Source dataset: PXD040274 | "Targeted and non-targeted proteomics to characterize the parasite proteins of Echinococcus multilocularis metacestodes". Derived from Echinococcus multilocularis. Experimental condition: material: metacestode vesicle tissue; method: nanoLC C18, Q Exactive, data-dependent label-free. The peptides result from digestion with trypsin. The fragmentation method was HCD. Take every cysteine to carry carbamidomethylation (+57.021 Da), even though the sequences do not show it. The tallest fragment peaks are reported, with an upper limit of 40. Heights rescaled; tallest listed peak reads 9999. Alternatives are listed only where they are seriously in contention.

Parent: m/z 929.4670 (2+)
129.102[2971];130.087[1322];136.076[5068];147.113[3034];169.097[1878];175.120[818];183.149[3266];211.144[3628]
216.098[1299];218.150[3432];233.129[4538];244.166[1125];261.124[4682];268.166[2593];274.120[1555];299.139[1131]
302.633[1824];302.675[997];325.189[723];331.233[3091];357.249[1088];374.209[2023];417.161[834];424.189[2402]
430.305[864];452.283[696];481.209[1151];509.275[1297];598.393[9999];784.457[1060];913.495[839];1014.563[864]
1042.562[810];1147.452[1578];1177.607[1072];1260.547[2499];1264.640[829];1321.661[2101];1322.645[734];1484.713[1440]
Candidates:
1) IPYYGSYTEADPAVIAK: 0.99
Chemical formula: C87H128N18O27; Monoisotopic mass: 1856.9196 Da; Precursor mass error: -0.1 ppm; Matched intensity: 81%; Bonds covered: 13 of 16; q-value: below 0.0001; Taxon: Echinococcus multilocularis; Order not shown by the fragments: I1-P2, A10-D11, P12-A13
Fragment assignments:
- 129.102: y1-H2O
- 130.087: y1-NH3
- 136.076: imm. Y
- 147.113: y1
- 169.097: internal-PA
- 183.149: a2
- 211.144: b2
- 218.150: y2
- 233.129: internal-PY-CO
- 261.124: internal-PY
- 268.166: internal-PAV
- 331.233: y3
- 374.209: b3
- 417.161: internal-TEAD
- 424.189: internal-PYY
- 430.305: y4
- 481.209: internal-PYYG
- 598.393: y6
- 784.457: y8
- 913.495: y9
- 1014.563: y10
- 1177.607: y11
- 1260.547: b11
- 1264.640: y12
- 1321.661: y13
- 1484.713: y14